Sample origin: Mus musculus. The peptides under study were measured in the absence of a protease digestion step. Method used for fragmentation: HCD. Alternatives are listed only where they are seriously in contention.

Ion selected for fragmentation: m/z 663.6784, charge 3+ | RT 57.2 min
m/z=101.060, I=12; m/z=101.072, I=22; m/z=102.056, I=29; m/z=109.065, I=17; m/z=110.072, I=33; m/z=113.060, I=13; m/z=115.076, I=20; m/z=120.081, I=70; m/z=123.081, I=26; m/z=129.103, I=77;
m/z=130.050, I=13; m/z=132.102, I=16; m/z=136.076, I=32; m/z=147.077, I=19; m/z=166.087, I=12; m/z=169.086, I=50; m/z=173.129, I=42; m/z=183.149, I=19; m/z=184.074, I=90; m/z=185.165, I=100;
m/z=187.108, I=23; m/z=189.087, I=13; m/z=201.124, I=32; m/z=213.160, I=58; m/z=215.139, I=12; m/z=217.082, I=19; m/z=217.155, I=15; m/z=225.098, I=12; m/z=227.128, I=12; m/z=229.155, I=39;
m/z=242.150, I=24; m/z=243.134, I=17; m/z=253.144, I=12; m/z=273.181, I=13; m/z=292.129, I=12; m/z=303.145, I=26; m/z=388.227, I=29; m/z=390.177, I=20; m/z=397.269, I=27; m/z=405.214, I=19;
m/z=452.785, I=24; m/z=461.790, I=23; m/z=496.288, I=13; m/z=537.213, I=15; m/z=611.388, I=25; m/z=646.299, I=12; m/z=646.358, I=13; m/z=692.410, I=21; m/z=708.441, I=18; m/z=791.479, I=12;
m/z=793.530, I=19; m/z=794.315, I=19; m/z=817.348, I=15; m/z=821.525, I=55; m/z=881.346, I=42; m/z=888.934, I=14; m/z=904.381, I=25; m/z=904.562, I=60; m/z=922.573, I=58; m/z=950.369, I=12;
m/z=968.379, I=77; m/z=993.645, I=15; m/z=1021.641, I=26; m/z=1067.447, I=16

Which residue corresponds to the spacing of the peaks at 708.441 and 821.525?
The gap is 113.084, which matches leucine or isoleucine (L/I), residue mass 113.084.

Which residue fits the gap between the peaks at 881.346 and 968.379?
It works out to 87.033, which fits serine (S) (residue mass 87.032).

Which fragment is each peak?
166.09 = y1 | 303.15 = y2 | 390.18 = y3 | 537.21 = y4 | 794.32 = y6 | 881.35 = y7 | 968.38 = y8 | 1067.45 = y9 | 888.93 = y15++ | 213.16 = b2 | 611.39 = b5 | 708.44 = b6 | 821.53 = b7 | 922.57 = b8 | 461.79 = b8++ | 1021.64 = b9 | 817.35 = y7-CH4SO | 904.38 = y8-CH4SO | 950.37 = y8-H2O | 904.56 = b8-H2O | 452.79 = b8-H2O++ | 185.17 = a2 | 793.53 = a7 | 993.65 = a9 | 173.13 = int. TV-CO | 187.11 = int. VS | 189.09 = int. SE-CO | 201.12 = int. TV | 215.14 = int. IT | 217.08 = int. SE | 225.10 = int. SH | 496.29 = int. LREP | 101.07 = immonium Q | 102.06 = immonium E | 110.07 = immonium H | 120.08 = immonium F

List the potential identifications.
IVLREPITVSSEQM[Oxidation]SHF (prob. 99%)

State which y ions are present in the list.
y1, y2, y3, y4, y6, y7, y8, y9 and y15.

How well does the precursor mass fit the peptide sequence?
Against the calculated m/z of 663.6752, the error is +4.9 ppm.

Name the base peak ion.
m/z 185.165 = a2; the first 2 residues (IV), charge 1+, minus CO.